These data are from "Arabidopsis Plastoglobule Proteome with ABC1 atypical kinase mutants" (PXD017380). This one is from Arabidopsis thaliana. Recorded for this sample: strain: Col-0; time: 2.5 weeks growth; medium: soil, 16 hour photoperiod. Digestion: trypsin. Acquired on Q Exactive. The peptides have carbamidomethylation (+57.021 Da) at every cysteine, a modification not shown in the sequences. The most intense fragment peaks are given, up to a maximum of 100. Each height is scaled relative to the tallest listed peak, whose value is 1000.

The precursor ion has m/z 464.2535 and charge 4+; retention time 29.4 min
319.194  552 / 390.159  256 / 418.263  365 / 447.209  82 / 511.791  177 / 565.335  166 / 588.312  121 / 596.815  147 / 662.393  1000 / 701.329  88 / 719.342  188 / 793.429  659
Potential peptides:
1. GKPYEGSITKMPFVATK, 0.90
Modifications: none; Molecular formula: C85H136N20O24S; Monoisotopic mass: 1852.9757 Da; Bond coverage: 7 of 16; Observed mass: 1852.985 Da
Peak annotations:
319.194  y3
418.263  y4
511.791  y9++
565.335  y5
596.815  b11++
662.393  y6
701.329  b7-H2O
719.342  b7
793.429  y7